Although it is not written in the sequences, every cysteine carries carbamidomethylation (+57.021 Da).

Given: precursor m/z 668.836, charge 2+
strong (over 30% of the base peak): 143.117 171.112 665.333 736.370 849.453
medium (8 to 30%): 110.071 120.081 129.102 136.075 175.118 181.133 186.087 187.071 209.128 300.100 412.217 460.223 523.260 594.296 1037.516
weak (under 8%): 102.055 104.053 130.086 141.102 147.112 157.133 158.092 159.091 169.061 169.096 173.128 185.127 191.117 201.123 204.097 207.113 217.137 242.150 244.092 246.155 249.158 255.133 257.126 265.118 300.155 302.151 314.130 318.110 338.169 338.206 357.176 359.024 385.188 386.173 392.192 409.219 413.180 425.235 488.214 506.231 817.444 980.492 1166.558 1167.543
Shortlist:
1. GIEGMIAAANYAR, probability 0.99
Intensity explained: 71% | Residues the ladder does not order: G1-I2
Peak identities: 175.118 = y1+, 246.155 = y2+, 409.219 = y3+, 523.260 = y4+, 594.296 = y5+, 665.333 = y6+, 736.370 = y7+, 849.453 = y8+, 425.235 = y8++, 980.492 = y9+, 1037.516 = y10+, 1166.558 = y11+, 171.112 = b2+, 300.155 = b3+, 357.176 = b4+, 488.214 = b5+, 158.092 = y1-NH3+, 392.192 = y3-NH3+, 506.231 = y4-NH3+, 143.117 = a2+, 460.223 = a5+, 157.133 = int. IA-CO, 169.061 = int. EG-H2O, 185.127 = int. IA, 186.087 = int. AN, 187.071 = int. EG, 300.100 = int. EGM-H2O, 302.151 = int. GMI, 318.110 = int. EGM, 102.055 = Imm-E, 104.053 = Imm-M, 136.075 = Imm-Y

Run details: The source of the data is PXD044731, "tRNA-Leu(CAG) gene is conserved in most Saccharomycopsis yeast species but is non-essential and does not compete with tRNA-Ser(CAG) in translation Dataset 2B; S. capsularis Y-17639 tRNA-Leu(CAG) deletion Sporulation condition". The sample was sourced from Saccharomycopsis capsularis. Sample conditions: strain: NRRL Y-17639; genotype: tRNA-Leu(CAG) deletion; material: cells; treatment: sporulation condition; medium: YM agar; time: 24 days at 25 °C. The enzyme used for digestion was trypsin. The instrument used was Q Exactive. The software merged each recognised isotope cluster into one peak at charge 1.